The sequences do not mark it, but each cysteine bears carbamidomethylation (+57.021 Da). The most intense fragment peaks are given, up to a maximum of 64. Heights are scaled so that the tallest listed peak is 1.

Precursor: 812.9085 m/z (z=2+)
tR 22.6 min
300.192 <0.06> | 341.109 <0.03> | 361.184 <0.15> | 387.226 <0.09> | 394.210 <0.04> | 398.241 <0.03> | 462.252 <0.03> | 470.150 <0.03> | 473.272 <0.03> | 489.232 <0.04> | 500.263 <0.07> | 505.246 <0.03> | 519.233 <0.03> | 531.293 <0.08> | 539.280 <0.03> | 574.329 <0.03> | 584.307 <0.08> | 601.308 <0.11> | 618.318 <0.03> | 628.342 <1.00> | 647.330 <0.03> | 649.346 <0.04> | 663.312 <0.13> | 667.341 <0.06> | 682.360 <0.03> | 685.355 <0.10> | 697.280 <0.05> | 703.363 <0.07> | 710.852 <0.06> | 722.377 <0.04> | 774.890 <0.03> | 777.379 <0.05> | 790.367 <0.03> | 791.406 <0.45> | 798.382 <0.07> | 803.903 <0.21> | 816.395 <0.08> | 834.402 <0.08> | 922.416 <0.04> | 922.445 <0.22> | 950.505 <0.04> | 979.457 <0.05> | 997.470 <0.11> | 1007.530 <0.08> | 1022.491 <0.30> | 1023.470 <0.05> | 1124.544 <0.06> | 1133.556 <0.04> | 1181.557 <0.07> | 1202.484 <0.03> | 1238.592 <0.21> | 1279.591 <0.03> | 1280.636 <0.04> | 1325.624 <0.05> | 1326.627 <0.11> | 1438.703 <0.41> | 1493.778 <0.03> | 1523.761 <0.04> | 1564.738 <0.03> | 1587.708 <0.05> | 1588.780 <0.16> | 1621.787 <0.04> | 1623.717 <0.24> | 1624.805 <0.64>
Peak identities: {"361.184": "y3 +ADR", "531.293": "y5 +GI", "628.342": "y6 +P", "791.406": "y7 +Y", "922.445": "y8 +M", "1124.544": "y10 +TT", "1181.557": "y11 +G", "1238.592": "y12 +G", "1325.624": "y13 +S", "663.312": "y13^2+", "1438.703": "y14 +L", "300.192": "b3 +SVL", "387.226": "b4 +S", "703.363": "b8", "834.402": "b9 +M", "997.470": "b10 +Y", "710.852": "y14-18^2+", "584.307": "b7-18", "685.355": "b8-18", "816.395": "b9-18", "979.457": "b10-18", "803.903": "precursor-18^2+", "1624.805": "precursor"}
Candidate sequences:
#1 SVLSGGTTMYPGIADR - confident, 99%
Mods: none; Formula: C69H113N19O24S; Matched intensity: 65%; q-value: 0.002; Termini: one end was not made by the enzyme; Stretches of unproven order: S1-V2, G12-I13, A14-R16

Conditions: Proteins were subjected to digestion with trypsin. Instrument | timsTOF Pro.